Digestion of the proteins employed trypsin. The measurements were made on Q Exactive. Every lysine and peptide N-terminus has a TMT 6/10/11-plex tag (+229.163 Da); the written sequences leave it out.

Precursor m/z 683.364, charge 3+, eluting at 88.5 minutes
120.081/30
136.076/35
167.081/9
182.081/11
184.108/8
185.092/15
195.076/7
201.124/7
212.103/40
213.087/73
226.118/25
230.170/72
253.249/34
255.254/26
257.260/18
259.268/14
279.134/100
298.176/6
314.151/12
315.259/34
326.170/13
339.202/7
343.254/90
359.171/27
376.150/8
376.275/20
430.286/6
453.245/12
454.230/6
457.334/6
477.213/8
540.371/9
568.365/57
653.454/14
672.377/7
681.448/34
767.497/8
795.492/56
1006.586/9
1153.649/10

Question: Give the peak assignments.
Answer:
120.081  imm. F
136.076  imm. Y
182.081  y1
184.108  NP-CO internal
185.092  PD-CO internal
212.103  NP internal
213.087  PD internal
226.118  PQ internal
230.170  whole tag
279.134  y2
315.259  a1
326.170  PDI internal
339.202  PQL internal
343.254  b1
359.171  PNF internal
376.150  YPD internal
453.245  PQLN internal
454.230  PDIQ internal
540.371  a3
568.365  b3
653.454  a4
681.448  b4
767.497  a5
795.492  b5
1006.586  b7
1153.649  b8

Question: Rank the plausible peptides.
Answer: {"IPQLNPNFYPDIQPY": "99%"}